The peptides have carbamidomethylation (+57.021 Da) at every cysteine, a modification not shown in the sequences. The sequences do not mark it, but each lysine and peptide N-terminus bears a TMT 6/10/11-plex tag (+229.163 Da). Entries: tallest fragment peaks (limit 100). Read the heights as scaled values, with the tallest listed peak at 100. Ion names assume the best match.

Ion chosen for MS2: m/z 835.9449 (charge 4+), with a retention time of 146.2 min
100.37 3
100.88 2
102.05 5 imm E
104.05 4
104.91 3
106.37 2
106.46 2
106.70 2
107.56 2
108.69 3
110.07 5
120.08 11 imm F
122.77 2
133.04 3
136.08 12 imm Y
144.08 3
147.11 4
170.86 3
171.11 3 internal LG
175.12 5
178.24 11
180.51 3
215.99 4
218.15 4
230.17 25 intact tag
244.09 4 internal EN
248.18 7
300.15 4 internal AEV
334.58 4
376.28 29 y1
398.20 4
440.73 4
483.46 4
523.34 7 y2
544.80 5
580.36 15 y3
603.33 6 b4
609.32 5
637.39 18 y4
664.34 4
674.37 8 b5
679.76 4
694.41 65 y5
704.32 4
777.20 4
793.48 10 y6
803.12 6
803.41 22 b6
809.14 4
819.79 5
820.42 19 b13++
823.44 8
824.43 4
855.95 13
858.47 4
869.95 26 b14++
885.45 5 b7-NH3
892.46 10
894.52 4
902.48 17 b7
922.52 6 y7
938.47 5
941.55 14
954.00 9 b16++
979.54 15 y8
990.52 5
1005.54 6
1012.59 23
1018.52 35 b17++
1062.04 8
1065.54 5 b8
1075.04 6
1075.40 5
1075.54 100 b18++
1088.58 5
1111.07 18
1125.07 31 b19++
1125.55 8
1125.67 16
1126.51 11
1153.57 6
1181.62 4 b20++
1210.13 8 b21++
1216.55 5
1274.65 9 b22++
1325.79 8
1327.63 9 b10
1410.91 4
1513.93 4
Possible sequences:
  ASNTAEVYFDGVRVPAENVLGEVGGGFK (almost certain, 99%)
Mods: only the fixed ones
Formula: C144[13C]8H236N36[15N]2O46
Precursor mass error: -0.0 ppm
Intensity explained: 62%
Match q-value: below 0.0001
Protein match: Very long-chain specific acyl-CoA dehydrogenase, mitochondrial (ACADVL, A0ABI7XNW4)
Position in protein: 304-331
Taxon: Felis catus
Residues whose order the peaks leave open: A1-T4, F9-D10, G11-R13, P15-A16

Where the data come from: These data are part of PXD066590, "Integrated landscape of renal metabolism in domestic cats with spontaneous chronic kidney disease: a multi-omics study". Sampled organism(s): Felis catus. Recorded for this sample: material: kidney cortex. Digestion of the proteins employed trypsin. The mass spectrometer was Orbitrap Fusion Lumos.